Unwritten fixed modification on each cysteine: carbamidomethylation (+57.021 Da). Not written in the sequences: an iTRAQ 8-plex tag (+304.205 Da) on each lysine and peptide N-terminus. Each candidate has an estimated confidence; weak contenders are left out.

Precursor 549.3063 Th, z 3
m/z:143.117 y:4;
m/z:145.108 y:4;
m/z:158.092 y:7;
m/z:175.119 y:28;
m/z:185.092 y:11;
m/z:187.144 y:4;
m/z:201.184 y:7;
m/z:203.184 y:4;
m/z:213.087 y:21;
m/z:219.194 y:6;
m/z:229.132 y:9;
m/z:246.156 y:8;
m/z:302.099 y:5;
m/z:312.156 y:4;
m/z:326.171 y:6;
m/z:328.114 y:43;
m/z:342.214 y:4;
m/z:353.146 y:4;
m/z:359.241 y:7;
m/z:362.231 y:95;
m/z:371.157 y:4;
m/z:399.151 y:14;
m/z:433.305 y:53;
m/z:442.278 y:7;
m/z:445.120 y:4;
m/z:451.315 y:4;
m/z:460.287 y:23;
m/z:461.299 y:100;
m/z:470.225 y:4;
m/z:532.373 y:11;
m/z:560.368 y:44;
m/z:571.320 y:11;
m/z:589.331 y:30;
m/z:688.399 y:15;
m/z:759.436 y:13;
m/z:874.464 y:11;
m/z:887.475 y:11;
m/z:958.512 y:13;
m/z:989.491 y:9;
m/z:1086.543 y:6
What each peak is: 175.119 -> y1, 246.156 -> y2, 359.241 -> y3, 460.287 -> y4, 589.331 -> y5, 688.399 -> y6, 759.436 -> y7, 874.464 -> y8, 989.491 -> y9, 1086.543 -> y10, 362.231 -> b1, 461.299 -> b2, 560.368 -> b3, 887.475 -> b6, 958.512 -> b7, 158.092 -> y1-NH3, 229.132 -> y2-NH3, 342.214 -> y3-NH3, 442.278 -> y4-H2O, 571.320 -> y5-H2O, 433.305 -> a2, 532.373 -> a3, 185.092 -> int(PD-CO), 213.087 -> int(PD), 302.099 -> int(DDA), 312.156 -> int(VPD), 328.114 -> int(PDD), 399.151 -> int(PDDA)
Interpretation: GVVPDDAVETLAR
Confidence: 99%
Alternatives: none found
Calculated mass: 1644.8990 Da
Mass error: -1.1 ppm
Cleavages seen: 12 of 12
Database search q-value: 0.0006
Protein match: Calpastatin (Cast, P27321)
Precursor neutral mass: 1644.897 Da

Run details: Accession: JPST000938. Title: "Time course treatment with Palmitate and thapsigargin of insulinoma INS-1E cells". The sample originates from Rattus rattus. Conditions of this sample: material: INS-1E insulinoma cells; strain: INS-1E. For digestion, trypsin was used. Data were collected with HCD fragmentation on LTQ Orbitrap Velos.